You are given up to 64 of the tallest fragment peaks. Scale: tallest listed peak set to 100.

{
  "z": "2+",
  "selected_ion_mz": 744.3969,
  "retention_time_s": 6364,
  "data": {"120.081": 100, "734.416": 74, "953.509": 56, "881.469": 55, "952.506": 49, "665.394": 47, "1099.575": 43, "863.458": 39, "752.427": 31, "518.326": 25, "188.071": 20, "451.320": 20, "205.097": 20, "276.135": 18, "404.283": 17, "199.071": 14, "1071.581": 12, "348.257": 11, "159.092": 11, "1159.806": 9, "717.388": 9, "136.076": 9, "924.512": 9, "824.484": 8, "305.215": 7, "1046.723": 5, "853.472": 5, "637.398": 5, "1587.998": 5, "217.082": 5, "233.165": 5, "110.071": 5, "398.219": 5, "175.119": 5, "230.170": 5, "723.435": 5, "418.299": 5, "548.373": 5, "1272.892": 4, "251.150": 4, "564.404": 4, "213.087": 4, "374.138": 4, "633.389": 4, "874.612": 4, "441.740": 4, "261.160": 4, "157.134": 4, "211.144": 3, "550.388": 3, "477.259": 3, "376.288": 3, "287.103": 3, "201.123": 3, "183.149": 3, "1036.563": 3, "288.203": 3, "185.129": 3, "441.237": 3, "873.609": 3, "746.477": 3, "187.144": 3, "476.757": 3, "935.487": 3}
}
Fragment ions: {"120.081": "imm. F", "157.134": "IA-CO internal", "159.092": "imm. W", "185.129": "IA internal", "199.071": "SE-H2O internal", "205.097": "y1", "217.082": "SE internal", "233.165": "FI-CO internal", "261.160": "FI internal", "276.135": "y2", "305.215": "tag ion", "376.288": "a1", "404.283": "b1", "518.326": "b2", "637.398": "a3", "665.394": "b3", "734.416": "b4-H2O", "752.427": "b4", "853.472": "a5", "863.458": "b5-H2O", "881.469": "b5", "924.512": "a6", "935.487": "b6-NH3", "952.506": "b6", "953.509": "b6 13C", "1071.581": "a7", "1099.575": "b7"}
Best match: (+304.21)-VNFSEAFIAW, probability 99%
Chemical formula: C66[13C]7H103N13[15N]2O18
Theoretical neutral mass: 1486.7781 Da
Intensity explained: 77%
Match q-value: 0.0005
Cleavage: one end was not made by the enzyme
Order not fixed by the main ion series: none

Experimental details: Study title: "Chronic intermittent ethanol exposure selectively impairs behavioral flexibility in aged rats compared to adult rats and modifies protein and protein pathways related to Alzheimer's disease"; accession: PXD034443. The biological source of the sample is Rattus norvegicus. Conditions of this sample: material: hippocampus; time: young adult (8 weeks old at start); tmt mix: ethanol gavage and water gavage rats; fraction: 10. Digestion: trypsin. Data were collected on Q Exactive HF.